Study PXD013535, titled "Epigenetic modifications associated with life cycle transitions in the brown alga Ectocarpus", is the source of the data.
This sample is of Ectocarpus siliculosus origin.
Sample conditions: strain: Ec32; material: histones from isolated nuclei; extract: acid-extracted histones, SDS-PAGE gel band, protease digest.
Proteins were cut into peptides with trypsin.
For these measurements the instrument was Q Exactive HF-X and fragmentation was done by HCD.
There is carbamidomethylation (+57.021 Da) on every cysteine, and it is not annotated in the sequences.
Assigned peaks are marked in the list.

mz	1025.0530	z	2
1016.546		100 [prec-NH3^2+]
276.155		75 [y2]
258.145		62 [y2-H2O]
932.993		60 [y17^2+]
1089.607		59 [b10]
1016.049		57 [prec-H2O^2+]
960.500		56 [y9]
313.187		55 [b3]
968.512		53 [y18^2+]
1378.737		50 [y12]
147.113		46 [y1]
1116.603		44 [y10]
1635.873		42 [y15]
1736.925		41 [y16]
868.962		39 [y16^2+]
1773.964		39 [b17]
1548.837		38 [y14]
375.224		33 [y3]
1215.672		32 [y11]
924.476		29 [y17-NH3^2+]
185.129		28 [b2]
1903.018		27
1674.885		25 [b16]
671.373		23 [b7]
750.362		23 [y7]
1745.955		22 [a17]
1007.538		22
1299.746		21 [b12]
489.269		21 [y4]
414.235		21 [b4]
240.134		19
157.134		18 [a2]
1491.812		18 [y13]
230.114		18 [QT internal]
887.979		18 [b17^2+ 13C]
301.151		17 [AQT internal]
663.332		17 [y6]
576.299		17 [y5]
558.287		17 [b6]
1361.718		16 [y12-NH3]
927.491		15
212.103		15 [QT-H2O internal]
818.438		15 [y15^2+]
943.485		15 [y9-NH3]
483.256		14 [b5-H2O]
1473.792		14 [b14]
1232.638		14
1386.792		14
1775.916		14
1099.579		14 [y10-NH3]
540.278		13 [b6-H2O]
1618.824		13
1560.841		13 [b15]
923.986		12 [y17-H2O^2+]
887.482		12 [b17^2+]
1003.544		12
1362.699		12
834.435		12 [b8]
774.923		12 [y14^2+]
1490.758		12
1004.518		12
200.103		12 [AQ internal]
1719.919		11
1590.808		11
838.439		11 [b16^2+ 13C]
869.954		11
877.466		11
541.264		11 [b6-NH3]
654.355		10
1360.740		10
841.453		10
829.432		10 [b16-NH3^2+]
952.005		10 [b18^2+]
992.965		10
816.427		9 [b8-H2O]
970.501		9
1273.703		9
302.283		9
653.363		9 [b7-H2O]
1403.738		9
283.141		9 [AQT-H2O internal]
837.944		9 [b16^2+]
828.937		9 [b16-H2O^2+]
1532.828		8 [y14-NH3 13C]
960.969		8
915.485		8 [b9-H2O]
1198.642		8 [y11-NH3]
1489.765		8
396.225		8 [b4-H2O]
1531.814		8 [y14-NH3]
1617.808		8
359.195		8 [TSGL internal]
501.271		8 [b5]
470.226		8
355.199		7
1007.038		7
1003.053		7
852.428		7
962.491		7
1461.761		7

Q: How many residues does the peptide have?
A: Residues: 19.

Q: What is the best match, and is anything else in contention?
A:
#1 IAQTSGLYVRPLSSSNVEK: 0.99

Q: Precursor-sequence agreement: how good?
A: With a calculated m/z of 1025.0524, the error comes to +0.6 ppm.

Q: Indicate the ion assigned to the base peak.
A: That peak, m/z 1016.546, is prec-NH3^2+: the whole peptide after loss of ammonia.